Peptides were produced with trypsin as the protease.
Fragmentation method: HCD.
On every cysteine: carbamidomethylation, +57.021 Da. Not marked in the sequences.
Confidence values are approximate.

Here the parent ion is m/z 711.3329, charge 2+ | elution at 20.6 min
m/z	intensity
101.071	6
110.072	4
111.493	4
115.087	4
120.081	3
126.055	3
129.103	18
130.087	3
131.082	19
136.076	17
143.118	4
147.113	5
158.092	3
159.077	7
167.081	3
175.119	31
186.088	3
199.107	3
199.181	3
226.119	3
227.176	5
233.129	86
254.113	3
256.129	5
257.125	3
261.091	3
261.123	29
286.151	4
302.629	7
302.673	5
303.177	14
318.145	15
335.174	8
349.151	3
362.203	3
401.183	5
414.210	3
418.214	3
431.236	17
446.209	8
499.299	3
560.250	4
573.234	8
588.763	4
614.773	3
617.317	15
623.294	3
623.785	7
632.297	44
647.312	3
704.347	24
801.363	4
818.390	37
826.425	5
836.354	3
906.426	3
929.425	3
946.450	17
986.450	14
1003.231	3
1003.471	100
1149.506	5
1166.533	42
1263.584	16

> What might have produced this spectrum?
SAPYGQNSWQQR
How sure: near certain, 99%
Other candidates: n/a

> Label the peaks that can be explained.
1003.471: y(8), 233.129: PY-CO internal, 632.297: y(10)++, 1166.533: y(9), 818.390: y(6), 175.119: y(1), 261.123: PY internal, 704.347: y(5), 131.082: a(2), 946.450: y(7), 431.236: y(3), 136.076: imm. Y, 1263.584: y(10), 617.317: y(4), 318.145: PYG internal, 303.177: y(2), 986.450: y(8)-NH3, 159.077: b(2), 623.785: y(10)-NH3++, 101.071: imm. Q, 256.129: b(3), 1149.506: y(9)-NH3, 401.183: b(4)-H2O, 801.363: y(6)-NH3, 560.250: PYGQN internal, 286.151: y(2)-NH3, 623.294: y(10)-H2O++, 158.092: y(1)-NH3, 349.151: YGQ internal, 929.425: y(7)-NH3, 414.210: y(3)-NH3, 186.088: GQ internal, 257.125: QQ internal

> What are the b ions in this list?
b2 and b3.